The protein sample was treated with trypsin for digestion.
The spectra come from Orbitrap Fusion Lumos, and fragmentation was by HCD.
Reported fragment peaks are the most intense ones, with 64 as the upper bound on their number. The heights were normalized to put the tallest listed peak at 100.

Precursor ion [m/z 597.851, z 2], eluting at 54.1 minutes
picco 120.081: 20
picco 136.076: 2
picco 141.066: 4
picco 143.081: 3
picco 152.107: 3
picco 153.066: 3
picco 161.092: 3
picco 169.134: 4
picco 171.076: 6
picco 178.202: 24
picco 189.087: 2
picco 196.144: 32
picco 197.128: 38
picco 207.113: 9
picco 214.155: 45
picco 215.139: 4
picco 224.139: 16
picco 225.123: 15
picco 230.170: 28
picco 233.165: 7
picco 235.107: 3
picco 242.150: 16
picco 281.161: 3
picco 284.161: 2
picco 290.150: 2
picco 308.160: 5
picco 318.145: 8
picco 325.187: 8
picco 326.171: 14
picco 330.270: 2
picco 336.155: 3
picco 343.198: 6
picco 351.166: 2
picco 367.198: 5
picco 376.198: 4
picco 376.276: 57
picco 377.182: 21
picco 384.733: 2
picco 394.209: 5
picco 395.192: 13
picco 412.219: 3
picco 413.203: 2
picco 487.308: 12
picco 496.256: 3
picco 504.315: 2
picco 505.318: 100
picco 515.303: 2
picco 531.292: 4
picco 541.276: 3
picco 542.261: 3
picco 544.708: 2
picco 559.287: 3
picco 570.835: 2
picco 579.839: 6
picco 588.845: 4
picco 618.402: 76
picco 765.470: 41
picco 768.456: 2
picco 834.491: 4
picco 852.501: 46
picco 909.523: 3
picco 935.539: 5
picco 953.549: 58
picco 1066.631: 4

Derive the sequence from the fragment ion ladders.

Taking the precursor at m/z 597.851 with its charge of 2+, we get a neutral mass of 1193.687 Da.

y fragments, read from the C-terminus, starting with one water and one proton (19.018):
y1 376.276: +357.258 = K(+229.16)
y2 505.318: +129.042 = E
y3 618.402: +113.084 = L/I
y4 765.470: +147.068 = F
y5 852.501: +87.031 = S
y6 953.549: +101.048 = T
y7 1066.631: +113.082 = L/I
What remains between the final y ion and the whole peptide (MH+)? 128.06 = Q

The b series is read from the N-terminus and starts from a proton (1.007):
b2 242.150: +241.143 = possibly L/I + Q
b3 343.198: +101.048 = T

Result: QLTSFIEK(tmt), 1193.686 Da (calculated). The mass differences alone cannot distinguish L from I.

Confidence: almost certain
Assigned peaks:
* 120.08 = immonium F
* 161.09 = int(TS-CO)
* 171.08 = int(TS-H2O)
* 189.09 = int(TS)
* 197.13 = int(LT-H2O)
* 207.11 = int(SF-CO)
* 214.16 = a2
* 215.14 = int(LT)
* 224.14 = b2-H2O
* 225.12 = b2-NH3
* 230.17 = cleaved tag
* 235.11 = int(SF)
* 242.15 = b2
* 318.15 = int(TSF-H2O)
* 325.19 = b3-H2O
* 326.17 = b3-NH3
* 336.16 = int(TSF)
* 343.20 = b3
* 376.28 = y1
* 412.22 = b4-H2O
* 413.20 = b4-NH3
* 487.31 = y2-H2O
* 505.32 = y2
* 559.29 = b5-H2O
* 588.85 = precursor-H2O++
* 618.40 = y3
* 765.47 = y4
* 834.49 = y5-H2O
* 852.50 = y5
* 935.54 = y6-H2O
* 953.55 = y6
* 1066.63 = y7